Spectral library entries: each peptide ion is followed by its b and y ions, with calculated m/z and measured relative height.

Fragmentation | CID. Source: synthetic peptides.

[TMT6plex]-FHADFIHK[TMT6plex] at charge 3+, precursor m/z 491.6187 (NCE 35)
257.171	85	y2++
293.171	1	b3++
313.713	15	y3++
350.684	44	b4++
376.276	64	y1
377.239	11	b1
387.247	71	y4++
424.219	100	b5++
444.761	4	y5++
480.279	4	y6++
480.761	18	b6++
513.335	81	y2
514.298	28	b2
548.809	20	y7++
585.335	4	b3
626.419	6	y3
700.362	40	b4
773.487	3	y4
847.430	16	b5
959.551	2	y6
960.514	26	b6

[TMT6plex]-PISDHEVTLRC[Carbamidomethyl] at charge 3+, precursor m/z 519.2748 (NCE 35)
179.048	7	y1
335.150	14	y2
390.216	45	b5++
440.307	10	b2
448.234	31	y3
454.737	100	b6++
457.729	72	y7++
504.272	83	b7++
527.339	7	b3
549.281	59	y4
554.795	10	b8++
558.759	7	y9++
611.337	10	b9++
615.301	7	y10++
642.366	52	b4
648.350	69	y5
689.388	10	b10++
777.392	38	y6
779.425	17	b5
914.451	7	y7

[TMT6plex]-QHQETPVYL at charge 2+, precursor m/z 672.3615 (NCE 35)
295.165	10	y2
358.229	1	b1
376.698	2	b4++
427.222	19	b5++
475.748	8	b6++
491.286	27	y4
495.288	6	b2
525.282	96	b7++
592.334	28	y5
606.814	100	b8++
623.346	4	b3
752.389	11	b4
849.435	1	y7
853.437	60	b5
1049.558	10	b7

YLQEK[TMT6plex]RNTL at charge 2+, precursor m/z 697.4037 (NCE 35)
277.155	3	b2
347.193	2	y3
405.213	1	b3
430.779	100	y5++
446.260	1	b5++
495.301	7	y6++
503.294	7	y4
524.311	26	b6++
534.256	10	b4
559.330	25	y7++
581.333	23	b7++
615.872	16	y8++
631.856	63	b8++
860.552	10	y5
891.514	12	b5
989.594	8	y6
1117.653	5	y7